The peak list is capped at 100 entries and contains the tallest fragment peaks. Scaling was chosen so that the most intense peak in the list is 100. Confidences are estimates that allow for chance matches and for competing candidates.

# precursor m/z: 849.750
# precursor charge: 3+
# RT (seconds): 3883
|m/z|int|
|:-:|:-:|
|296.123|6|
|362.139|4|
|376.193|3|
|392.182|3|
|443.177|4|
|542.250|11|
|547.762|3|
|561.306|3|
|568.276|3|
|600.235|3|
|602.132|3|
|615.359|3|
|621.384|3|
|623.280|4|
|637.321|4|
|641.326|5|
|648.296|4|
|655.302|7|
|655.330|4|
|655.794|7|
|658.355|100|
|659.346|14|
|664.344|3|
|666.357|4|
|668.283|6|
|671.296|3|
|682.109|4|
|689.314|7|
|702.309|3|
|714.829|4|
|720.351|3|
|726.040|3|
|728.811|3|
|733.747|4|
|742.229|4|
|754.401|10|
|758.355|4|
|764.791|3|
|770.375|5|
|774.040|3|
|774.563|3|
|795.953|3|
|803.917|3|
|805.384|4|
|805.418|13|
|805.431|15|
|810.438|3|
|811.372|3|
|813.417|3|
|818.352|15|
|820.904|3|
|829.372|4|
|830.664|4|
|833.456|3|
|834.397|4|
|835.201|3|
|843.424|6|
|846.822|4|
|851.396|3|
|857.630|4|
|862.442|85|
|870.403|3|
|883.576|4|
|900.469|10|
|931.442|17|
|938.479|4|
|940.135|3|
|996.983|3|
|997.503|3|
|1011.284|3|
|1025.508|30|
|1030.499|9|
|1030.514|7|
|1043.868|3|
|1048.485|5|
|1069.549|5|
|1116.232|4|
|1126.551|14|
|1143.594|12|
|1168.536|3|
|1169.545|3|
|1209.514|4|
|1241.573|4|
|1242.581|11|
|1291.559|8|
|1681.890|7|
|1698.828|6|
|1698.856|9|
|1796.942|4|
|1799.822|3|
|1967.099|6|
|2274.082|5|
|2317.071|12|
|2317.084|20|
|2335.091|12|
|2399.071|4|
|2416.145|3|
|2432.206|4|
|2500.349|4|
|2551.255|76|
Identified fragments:
561.306  y5
658.355  y6 +P
805.418  y7 +F
862.442  y8 +G
1025.508  y9 +Y
1126.551  y10 +T
1241.573  y11 +D
2335.091  y20
655.330  b6
754.401  b7 +V
1030.514  b9 +FE
1143.594  b10 +L
641.326  y6-NH3
2317.071  y20-H2O
637.321  b6-H2O
392.182  int(LYD)
443.177  int(PSEE)
542.250  int(PSEEV)
689.314  int(PSEEVF)
Leading candidate: VLPSEEVFELYDTYGFPGDLTR 99%
Cleavages seen: 12 of 21 | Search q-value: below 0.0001 | Protein's organism: Chryseobacterium nematophagum | Measured neutral mass: 2546.228 Da | Order not shown by the fragments: V1-L2, P3-E6, F8-E9, G18-R22

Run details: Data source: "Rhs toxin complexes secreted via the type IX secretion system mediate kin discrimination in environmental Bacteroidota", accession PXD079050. The sample analysed here came from Chryseobacterium nematophagum. Recorded for this sample: material: culture supernatant (secreted proteins); time: overnight culture; extract: TCA precipitation. The sample was digested using trypsin. Acquisition was done on timsTOF HT.